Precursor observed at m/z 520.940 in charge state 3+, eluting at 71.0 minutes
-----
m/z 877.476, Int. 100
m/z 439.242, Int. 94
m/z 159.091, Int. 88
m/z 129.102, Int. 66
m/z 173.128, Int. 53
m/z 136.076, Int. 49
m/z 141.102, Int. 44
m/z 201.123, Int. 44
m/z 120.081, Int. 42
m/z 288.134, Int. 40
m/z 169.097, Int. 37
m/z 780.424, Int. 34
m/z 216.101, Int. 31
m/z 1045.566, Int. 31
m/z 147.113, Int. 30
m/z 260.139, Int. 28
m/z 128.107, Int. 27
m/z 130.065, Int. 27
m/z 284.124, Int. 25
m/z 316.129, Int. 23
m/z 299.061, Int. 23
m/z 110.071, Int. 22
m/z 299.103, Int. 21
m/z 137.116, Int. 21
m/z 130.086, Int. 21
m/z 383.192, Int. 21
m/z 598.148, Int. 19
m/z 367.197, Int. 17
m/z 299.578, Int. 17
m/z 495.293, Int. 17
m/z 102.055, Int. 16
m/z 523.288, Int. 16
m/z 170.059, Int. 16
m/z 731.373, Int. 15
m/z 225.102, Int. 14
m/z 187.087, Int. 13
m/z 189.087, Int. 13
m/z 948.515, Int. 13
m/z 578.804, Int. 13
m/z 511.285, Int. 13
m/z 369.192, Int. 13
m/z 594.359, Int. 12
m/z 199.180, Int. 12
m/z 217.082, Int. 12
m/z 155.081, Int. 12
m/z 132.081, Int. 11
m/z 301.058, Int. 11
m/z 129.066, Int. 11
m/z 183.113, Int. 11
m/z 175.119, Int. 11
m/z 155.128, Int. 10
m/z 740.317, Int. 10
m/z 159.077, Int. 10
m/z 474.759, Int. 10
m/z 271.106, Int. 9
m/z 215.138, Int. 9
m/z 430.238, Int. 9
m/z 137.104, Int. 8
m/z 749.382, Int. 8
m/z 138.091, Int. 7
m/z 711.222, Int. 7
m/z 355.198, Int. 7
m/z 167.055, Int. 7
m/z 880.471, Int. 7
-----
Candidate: VTWEPAPGEVKGYK [99%]
Mods: none
Elemental formula: C73H109N17O21
Monoisotopic mass: 1559.7984 Da
Intensity explained: 68%
Cleavages seen: 10 of 13
Protein: Collagen alpha-1(XII) chain (COL12A1, Q99715)
Precursor neutral mass: 1559.798 Da
Marked peaks:
-----
m/z 877.476, Int. 100 (y8)
m/z 439.242, Int. 94 (y8^2)
m/z 159.091, Int. 88 (W immonium)
m/z 129.102, Int. 66 (y1-18)
m/z 173.128, Int. 53 (a2)
m/z 136.076, Int. 49 (Y immonium)
m/z 141.102, Int. 44 (int PA-28)
m/z 201.123, Int. 44 (b2)
m/z 120.081, Int. 42 (n/a)
m/z 288.134, Int. 40 (int TW)
m/z 169.097, Int. 37 (int PA)
m/z 780.424, Int. 34 (y7)
m/z 216.101, Int. 31 (n/a)
m/z 1045.566, Int. 31 (y10)
m/z 147.113, Int. 30 (y1)
m/z 260.139, Int. 28 (int TW-28)
m/z 128.107, Int. 27 (n/a)
m/z 130.065, Int. 27 (n/a)
m/z 284.124, Int. 25 (int PGE)
m/z 316.129, Int. 23 (int WE)
m/z 299.061, Int. 23 (n/a)
m/z 110.071, Int. 22 (n/a)
m/z 299.103, Int. 21 (n/a)
m/z 137.116, Int. 21 (n/a)
m/z 130.086, Int. 21 (y1-17)
m/z 383.192, Int. 21 (int PGEV)
m/z 598.148, Int. 19 (n/a)
m/z 367.197, Int. 17 (y3)
m/z 299.578, Int. 17 (n/a)
m/z 495.293, Int. 17 (y4)
m/z 102.055, Int. 16 (E immonium)
m/z 523.288, Int. 16 (y10^2)
m/z 170.059, Int. 16 (n/a)
m/z 731.373, Int. 15 (y13^2)
m/z 225.102, Int. 14 (n/a)
m/z 187.087, Int. 13 (n/a)
m/z 189.087, Int. 13 (n/a)
m/z 948.515, Int. 13 (y9)
m/z 578.804, Int. 13 (y11-18^2)
m/z 511.285, Int. 13 (int PGEVK)
m/z 369.192, Int. 13 (b3-18)
m/z 594.359, Int. 12 (y5)
m/z 199.180, Int. 12 (n/a)
m/z 217.082, Int. 12 (n/a)
m/z 155.081, Int. 12 (int PG)
m/z 132.081, Int. 11 (n/a)
m/z 301.058, Int. 11 (n/a)
m/z 129.066, Int. 11 (n/a)
m/z 183.113, Int. 11 (b2-18)
m/z 175.119, Int. 11 (n/a)
m/z 155.128, Int. 10 (n/a)
m/z 740.317, Int. 10 (n/a)
m/z 159.077, Int. 10 (n/a)
m/z 474.759, Int. 10 (y9^2)
m/z 271.106, Int. 9 (n/a)
m/z 215.138, Int. 9 (n/a)
m/z 430.238, Int. 9 (y8-18^2)
m/z 137.104, Int. 8 (n/a)
m/z 749.382, Int. 8 (n/a)
m/z 138.091, Int. 7 (n/a)
m/z 711.222, Int. 7 (n/a)
m/z 355.198, Int. 7 (n/a)
m/z 167.055, Int. 7 (n/a)
m/z 880.471, Int. 7 (n/a)
-----

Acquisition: organism=Homo sapiens. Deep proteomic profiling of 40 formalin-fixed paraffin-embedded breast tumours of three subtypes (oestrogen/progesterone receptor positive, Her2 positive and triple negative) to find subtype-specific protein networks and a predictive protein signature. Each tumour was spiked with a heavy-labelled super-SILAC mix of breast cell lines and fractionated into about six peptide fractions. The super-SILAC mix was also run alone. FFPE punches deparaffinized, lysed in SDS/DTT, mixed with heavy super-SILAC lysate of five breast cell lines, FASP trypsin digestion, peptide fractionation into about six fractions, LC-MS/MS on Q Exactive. The sample: material: breast tumour tissue (FFPE) spiked with super-SILAC mix. The enzyme used for digestion was trypsin. MS2 fragmentation method: HCD.